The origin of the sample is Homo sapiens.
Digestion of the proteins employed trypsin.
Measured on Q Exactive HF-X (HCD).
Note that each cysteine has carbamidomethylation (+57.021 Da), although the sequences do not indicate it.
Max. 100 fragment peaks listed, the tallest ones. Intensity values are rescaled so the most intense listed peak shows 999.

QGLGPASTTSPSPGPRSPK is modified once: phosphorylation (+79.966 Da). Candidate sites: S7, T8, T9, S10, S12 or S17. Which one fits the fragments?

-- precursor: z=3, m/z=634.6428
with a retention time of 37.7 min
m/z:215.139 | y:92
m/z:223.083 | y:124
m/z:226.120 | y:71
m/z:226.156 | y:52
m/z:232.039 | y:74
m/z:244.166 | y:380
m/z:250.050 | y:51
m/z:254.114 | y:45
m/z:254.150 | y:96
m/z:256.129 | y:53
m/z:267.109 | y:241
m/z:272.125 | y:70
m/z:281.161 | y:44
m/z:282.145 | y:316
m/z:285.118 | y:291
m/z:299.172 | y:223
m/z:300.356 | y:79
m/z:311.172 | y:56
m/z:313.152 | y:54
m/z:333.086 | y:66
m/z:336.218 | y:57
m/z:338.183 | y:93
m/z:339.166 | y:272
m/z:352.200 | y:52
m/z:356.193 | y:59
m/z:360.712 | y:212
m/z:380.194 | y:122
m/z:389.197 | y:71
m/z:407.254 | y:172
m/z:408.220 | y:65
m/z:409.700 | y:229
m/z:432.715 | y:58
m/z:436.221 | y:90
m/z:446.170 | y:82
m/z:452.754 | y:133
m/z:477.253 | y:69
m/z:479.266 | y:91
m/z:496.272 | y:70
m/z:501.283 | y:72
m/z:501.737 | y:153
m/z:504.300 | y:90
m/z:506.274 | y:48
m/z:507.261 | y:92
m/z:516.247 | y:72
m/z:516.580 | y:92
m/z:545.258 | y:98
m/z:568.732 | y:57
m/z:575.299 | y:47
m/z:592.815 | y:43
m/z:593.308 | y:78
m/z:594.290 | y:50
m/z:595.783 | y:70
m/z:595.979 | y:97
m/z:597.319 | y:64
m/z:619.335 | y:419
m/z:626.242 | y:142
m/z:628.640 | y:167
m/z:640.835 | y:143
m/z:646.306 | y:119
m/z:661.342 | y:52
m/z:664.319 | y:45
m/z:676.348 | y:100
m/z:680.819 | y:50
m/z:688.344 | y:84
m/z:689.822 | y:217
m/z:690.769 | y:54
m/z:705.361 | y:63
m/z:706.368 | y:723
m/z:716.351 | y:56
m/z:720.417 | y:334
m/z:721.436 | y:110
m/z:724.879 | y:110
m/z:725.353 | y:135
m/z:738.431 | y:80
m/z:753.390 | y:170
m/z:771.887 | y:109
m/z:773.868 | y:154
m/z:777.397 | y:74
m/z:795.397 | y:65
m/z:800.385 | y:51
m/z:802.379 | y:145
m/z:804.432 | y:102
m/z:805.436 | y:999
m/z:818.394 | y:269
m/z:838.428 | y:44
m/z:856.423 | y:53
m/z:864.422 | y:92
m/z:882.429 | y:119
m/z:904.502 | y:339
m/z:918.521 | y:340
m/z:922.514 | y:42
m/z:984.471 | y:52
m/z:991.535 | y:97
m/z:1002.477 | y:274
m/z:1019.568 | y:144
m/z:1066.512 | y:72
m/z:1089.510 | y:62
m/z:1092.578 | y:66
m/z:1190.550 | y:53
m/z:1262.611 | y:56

S17 accounts for y7++ at 409.700, y5 at 664.319 and y7 at 818.394, which S12 cannot do. What is seen for y7++ at 409.700, y7 at 818.394 and y9 at 1002.477 fits S17 and does not fit S10. Ion evidence (y7++ at 409.700, y7 at 818.394 and y9 at 1002.477) fits S17, not T9. With the modification at S17, the peptide reads QGLGPASTTSPSPGPRS[Phospho]PK.

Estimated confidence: 0.99
What each peak is: 244.166 = y2; 904.502 = y9-H3PO4; 720.417 = y7-H3PO4; 282.145 = b3-NH3; 1002.477 = y9; 339.166 = b4-NH3; 818.394 = y7; 409.700 = y7++; 299.172 = b3; 689.822 = y13++; 360.712 = y7-H3PO4++; 753.390 = y16-H3PO4++; 628.640 = precursor-H2O+++; 773.868 = y15++; 501.737 = y9++; 802.379 = y16++; 640.835 = y13-H3PO4++; 452.754 = y9-H3PO4++; 882.429 = b10-H2O; 646.306 = y12++; 724.879 = y15-H3PO4++; 676.348 = y14-H3PO4++; 545.258 = y10++; 991.535 = y10-H3PO4; 338.183 = b4-H2O; 507.261 = b6-NH3; 436.221 = b5-NH3; 593.308 = b7-H2O; 1066.512 = b12-H2O; 226.120 = internal-GPA; 496.272 = y10-H3PO4++; 272.125 = internal-SPS; 595.783 = y11++; 1092.578 = y11-H3PO4; 795.397 = b9-H2O; 597.319 = y12-H3PO4++; 1089.510 = y10; 356.193 = b4; 313.152 = internal-GPAS; 1190.550 = y11; 256.129 = internal-PAS; 984.471 = y9-H2O; 226.156 = y2-H2O; 800.385 = y7-H2O; 594.290 = b7-NH3; 680.819 = y13-H2O++; 506.274 = b6-H2O; 254.114 = internal-SPS-H2O; 664.319 = y5; 281.161 = b3-H2O